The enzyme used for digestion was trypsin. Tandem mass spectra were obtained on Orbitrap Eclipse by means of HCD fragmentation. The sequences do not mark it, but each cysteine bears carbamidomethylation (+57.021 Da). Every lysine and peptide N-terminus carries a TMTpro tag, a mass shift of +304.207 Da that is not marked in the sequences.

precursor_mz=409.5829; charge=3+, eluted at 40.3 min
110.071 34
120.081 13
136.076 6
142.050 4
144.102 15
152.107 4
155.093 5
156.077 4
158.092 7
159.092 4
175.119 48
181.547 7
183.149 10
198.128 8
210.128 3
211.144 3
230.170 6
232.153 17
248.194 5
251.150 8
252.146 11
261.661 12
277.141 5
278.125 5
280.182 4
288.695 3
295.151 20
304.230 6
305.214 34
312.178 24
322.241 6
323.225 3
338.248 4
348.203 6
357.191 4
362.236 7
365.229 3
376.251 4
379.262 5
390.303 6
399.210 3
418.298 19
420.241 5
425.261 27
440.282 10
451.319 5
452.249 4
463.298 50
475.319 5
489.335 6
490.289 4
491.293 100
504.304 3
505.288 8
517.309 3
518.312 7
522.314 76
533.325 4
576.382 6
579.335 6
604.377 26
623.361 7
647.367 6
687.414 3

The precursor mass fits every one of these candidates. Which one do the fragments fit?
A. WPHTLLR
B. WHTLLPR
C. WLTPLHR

C; WLTPLHR. b and y ions with a match: 2 for A, 2 for B and 8 for C.

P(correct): 0.99
Labelled peaks: imm. H = 110.071 | y1-NH3 = 158.092 | imm. W = 159.092 | y1 = 175.119 | int. PL-CO = 183.149 | int. PL = 211.144 | int. LH = 251.150 | y4++ = 261.661 | y2-NH3 = 295.151 | tag ion = 305.214 | y2 = 312.178 | int. PLH = 348.203 | y3 = 425.261 | a1 = 463.298 | b1 = 491.293 | y4-H2O = 504.304 | y4-NH3 = 505.288 | y4 = 522.314 | a2 = 576.382 | b2 = 604.377 | y5 = 623.361 | b3-H2O = 687.414